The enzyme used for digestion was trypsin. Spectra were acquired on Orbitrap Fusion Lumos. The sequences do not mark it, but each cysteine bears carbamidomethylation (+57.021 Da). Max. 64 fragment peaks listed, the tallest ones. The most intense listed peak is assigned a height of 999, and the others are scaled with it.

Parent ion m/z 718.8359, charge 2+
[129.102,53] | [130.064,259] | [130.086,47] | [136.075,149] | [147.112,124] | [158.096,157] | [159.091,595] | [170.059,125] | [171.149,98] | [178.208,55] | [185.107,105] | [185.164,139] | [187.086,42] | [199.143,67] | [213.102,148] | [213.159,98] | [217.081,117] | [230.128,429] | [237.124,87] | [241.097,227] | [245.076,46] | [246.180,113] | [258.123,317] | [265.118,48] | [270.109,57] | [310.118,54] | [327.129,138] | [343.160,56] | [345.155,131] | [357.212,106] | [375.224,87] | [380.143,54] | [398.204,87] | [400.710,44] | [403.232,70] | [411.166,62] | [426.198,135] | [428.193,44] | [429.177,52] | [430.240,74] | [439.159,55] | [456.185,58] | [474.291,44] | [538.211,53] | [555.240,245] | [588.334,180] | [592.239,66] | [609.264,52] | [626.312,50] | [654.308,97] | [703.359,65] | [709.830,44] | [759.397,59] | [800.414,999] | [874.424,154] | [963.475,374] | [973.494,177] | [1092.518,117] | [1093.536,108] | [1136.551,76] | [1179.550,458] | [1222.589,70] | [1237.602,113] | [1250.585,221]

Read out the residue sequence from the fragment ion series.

Neutral mass 1435.657 Da (precursor m/z 718.8359, 2+).

Series: y; read from: C-terminus; start: water plus a proton (19.018):
y1 147.112: +128.094 = K
y2 246.180: +99.068 = V
y3 375.224: +129.044 = E
y4 474.291: +99.067 = V
y5 588.334: +114.043 = N
y6 703.359: +115.025 = D
y7 800.414: +97.055 = P
y8 963.475: +163.061 = Y
y9 1092.518: +129.043 = E
y10 1179.550: +87.032 = S
y11 1250.585: +71.035 = A
Subtracting the last y ion from MH+: 186.08 = W

From a start of one proton (1.007), the b ions read from the N-terminal end:
b2 258.123: +257.116 = perhaps A + W, or E + Q (order unknown)
b3 345.155: +87.032 = S

The matched peptide reads WASEYPDNVEVK and has a calculated mass of 1435.662 Da.

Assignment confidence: confident
Explained peaks:
147.112: y1
246.180: y2
375.224: y3
474.291: y4
588.334: y5
703.359: y6
800.414: y7
400.710: y7++
963.475: y8
1092.518: y9
1179.550: y10
1250.585: y11
258.123: b2
345.155: b3
129.102: y1-H2O
130.086: y1-NH3
357.212: y3-H2O
456.185: b4-H2O
230.128: a2
709.830: p-H2O++
217.081: internal SE
327.129: internal PDN
343.160: internal NVE
380.143: internal SEY
426.198: internal PDNV
555.240: internal PDNVE
654.308: internal PDNVEV
136.075: Y immonium
159.091: W immonium
Further peaks fit a co-eluting peptide: VVTYVDETVGPTR (2+, m/z 718.37): b2 199.143, y4 430.240, y7 759.397, y8 874.424, y9 973.494, y10 1136.551, y11 1237.602